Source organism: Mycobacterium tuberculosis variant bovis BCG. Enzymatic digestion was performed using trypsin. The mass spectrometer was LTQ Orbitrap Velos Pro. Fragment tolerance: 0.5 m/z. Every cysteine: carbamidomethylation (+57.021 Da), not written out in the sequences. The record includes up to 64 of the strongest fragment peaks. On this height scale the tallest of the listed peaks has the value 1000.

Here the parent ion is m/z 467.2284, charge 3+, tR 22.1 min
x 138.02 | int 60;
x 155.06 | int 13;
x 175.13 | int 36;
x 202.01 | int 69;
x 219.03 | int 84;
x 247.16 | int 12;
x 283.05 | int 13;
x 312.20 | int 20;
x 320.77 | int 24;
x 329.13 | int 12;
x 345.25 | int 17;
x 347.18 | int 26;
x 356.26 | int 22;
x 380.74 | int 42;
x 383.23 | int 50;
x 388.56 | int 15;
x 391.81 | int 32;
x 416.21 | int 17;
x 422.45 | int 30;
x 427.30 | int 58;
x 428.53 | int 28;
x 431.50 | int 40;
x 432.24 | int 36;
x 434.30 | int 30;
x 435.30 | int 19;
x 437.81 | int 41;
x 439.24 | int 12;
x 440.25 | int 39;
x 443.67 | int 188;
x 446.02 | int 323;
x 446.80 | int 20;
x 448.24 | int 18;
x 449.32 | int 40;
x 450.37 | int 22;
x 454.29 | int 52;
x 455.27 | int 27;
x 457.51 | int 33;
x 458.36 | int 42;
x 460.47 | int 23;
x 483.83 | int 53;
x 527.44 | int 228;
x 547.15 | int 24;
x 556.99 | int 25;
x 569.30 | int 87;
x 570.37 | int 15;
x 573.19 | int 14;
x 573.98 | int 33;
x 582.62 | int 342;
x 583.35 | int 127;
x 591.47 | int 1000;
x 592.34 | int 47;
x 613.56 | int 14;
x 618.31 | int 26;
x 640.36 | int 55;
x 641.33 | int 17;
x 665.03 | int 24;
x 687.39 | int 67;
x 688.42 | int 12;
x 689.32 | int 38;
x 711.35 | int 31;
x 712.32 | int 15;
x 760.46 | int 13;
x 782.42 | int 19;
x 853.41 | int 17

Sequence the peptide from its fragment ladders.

The uncharged mass of the precursor at m/z 467.2284 (3+) is 1398.663 Da.

Reading from the C-terminal end, the y series starts at water plus a proton (19.018):
y1 175.13: +156.11 = R
y3 383.23: +208.10 = possibly A + H
y4 454.29: +71.06 = A
y5 569.30: +115.01 = D
y6 640.36: +71.06 = A
y7 711.35: +70.99 = A
y8 782.42: +71.07 = A
y9 853.41: +70.99 = A
Whole peptide (MH+) minus the last y ion: 546.26 = an unresolved gap

b ladder from the N-terminus, baseline proton = 1.007:
b2 219.03: +218.02 = possibly A + F, or A + M(+15.99), or M + S
b3 347.18: +128.15 = K/Q
b4 434.30: +87.12 = S
b6 618.31: +184.01 = possibly A + L/I, or P + S
b7 689.32: +71.01 = A

b 434.30 plus y 853.41 differs from the neutral mass plus two protons by 112.97 = L/I

Combined: {218.02}(K/Q)SLAAAADA{208.10}R. These steps give only the mass of each gap. Each L may be isoleucine.

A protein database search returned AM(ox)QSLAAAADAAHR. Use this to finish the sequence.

218.02 Da is AM(ox), whose residues add up to 218.073.
208.10 Da is AH, whose residues add up to 208.096.
Calculated mass 1398.667 Da; observed 1398.663 Da.

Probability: 99%
Matched peaks: 175.13 y1 | 219.03 b2 | 347.18 b3 | 356.26 y7++ | 380.74 b8++ | 383.23 y3 | 391.81 y8++ | 427.30 y9++ | 434.30 b4 | 443.67 y13+++ | 454.29 y4 | 483.83 y10++ | 527.44 y11++ | 569.30 y5 | 570.37 y5 isotope | 591.47 y12++ | 618.31 b6 | 640.36 y6 | 641.33 y6 isotope | 665.03 y13++ | 689.32 b7 | 711.35 y7 | 712.32 y7 isotope | 782.42 y8 | 853.41 y9